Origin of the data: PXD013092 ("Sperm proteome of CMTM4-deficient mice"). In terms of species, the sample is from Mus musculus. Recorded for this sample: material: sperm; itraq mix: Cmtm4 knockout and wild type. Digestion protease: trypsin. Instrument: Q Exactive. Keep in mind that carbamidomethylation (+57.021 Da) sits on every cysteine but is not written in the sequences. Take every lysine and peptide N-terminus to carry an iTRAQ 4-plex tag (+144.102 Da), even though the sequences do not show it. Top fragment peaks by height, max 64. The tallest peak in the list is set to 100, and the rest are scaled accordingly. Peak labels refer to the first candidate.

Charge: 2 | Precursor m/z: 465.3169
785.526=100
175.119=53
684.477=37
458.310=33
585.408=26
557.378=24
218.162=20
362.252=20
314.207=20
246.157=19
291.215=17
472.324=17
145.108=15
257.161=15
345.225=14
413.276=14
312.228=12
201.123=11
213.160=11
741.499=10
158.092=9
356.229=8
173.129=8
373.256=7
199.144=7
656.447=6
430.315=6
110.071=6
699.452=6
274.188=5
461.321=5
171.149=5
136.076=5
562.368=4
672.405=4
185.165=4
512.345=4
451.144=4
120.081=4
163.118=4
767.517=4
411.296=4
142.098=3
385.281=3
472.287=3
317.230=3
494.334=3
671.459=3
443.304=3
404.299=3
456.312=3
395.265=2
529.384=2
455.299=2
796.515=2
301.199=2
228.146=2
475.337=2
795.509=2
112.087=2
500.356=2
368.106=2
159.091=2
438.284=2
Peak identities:
  175.119 y1
  274.188 y2
  373.256 y3
  472.324 y4
  585.408 y5
  684.477 y6
  246.157 b1
  345.225 b2
  458.310 b3
  557.378 b4
  656.447 b5
  158.092 y1-NH3
  257.161 y2-NH3
  356.229 y3-NH3
  455.299 y4-NH3
  218.162 a1
  317.230 a2
  430.315 a3
  529.384 a4
  456.312 p-H2O++
  171.149 int. VV-CO
  185.165 int. VL-CO
  199.144 int. VV
  213.160 int. VL
  312.228 int. VLV
  411.296 int. VLVV
  112.087 Imm-R-NH3
  145.108 whole tag
Peptide: TVLVVVR
Match probability: 99%
Modified residues: only the fixed ones
Molecular formula: C40[13C]3H80N11[15N]O10
Theoretical neutral mass: 928.6191 Da
Share of listed intensity explained: 56%
Cleavages seen: 6 of 6
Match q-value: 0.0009
Source protein: Nuclear pore membrane glycoprotein 210-like (Nup210l, Q9D2F7)
Position in protein: 995-1001
Organism: Mus musculus
Residues whose order the peaks leave open: none